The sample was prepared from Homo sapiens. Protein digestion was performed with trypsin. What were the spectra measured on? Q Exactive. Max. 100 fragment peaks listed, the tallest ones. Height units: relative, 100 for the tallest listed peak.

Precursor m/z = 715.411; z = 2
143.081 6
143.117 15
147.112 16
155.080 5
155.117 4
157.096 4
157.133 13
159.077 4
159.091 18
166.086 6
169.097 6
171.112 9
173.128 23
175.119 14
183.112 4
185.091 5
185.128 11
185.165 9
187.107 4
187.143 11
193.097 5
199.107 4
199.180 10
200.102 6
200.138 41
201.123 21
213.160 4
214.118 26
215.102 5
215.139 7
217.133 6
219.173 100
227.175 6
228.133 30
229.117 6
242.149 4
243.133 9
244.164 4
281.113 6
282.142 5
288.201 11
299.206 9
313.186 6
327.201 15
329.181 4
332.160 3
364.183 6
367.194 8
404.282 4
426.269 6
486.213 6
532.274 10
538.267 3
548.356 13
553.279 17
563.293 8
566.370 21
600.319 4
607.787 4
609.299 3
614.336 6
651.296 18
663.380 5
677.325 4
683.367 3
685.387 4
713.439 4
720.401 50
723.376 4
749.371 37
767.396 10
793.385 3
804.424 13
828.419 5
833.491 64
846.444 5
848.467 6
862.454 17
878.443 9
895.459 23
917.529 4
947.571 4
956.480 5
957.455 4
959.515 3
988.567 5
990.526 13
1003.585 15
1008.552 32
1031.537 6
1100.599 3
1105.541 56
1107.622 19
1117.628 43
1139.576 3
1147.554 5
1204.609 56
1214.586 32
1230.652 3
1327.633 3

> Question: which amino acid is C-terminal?
R = arginine.

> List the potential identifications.
IAQNGILGDFIIR
ID confidence: 99%

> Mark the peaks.
a2 at 157.133, y1 at 175.119, b2 at 185.128, y2 at 288.201, b3 at 313.186, y4 at 548.356, y11-H2O++ at 614.336, y5 at 663.380, y6 at 720.401, y7 at 833.491, y9 at 1003.585, y10-NH3 at 1100.599, y10 at 1117.628

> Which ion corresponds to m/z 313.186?
It is b3 at m/z 313.186: the first 3 residues (IAQ), charge 1+.

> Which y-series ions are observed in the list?
y1, y2, y4, y5, y6, y7, y9 and y10.

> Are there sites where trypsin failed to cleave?
None present.

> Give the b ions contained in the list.
b2 and b3.